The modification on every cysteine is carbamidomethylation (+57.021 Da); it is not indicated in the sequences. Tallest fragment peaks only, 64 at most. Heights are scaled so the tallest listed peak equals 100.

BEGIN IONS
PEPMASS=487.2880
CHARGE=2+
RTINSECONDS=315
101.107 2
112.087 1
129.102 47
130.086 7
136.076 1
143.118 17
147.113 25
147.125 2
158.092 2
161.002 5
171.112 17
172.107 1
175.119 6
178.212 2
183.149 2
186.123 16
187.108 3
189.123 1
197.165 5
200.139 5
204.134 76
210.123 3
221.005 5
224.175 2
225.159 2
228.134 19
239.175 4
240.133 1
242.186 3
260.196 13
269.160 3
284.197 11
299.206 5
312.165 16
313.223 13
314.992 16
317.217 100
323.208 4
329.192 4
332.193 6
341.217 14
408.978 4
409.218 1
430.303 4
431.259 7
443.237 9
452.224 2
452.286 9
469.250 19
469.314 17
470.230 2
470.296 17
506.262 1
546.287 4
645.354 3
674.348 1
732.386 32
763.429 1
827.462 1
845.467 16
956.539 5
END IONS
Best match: KLSVDVGGAK
Estimated probability: 0.99
Formula: C42H76N12O14
Calculated mass: 972.5604 Da
Matched intensity: 25%
Bond coverage: 7 of 9
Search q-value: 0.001
Order not fixed by the main ion series: G7-A9
Ions assigned: y(1) at 147.113, y(4) at 332.193, y(5) at 431.259, y(6) at 546.287, y(7) at 645.354, y(8) at 732.386, y(9) at 845.467, b(2) at 242.186, b(9) at 827.462, y(1)-18 at 129.102, y(1)-17 at 130.086, y(2)-18 at 200.139, b(2)-18 at 224.175, b(2)-17 at 225.159, a(1) at 101.107

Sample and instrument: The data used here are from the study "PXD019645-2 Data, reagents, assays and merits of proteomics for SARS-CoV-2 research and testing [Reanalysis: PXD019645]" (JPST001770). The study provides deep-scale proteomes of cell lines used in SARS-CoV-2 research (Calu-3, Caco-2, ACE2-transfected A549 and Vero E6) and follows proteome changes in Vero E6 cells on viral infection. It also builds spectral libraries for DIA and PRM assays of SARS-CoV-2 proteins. Protease for the digest: trypsin. The instrument was Orbitrap Fusion Lumos.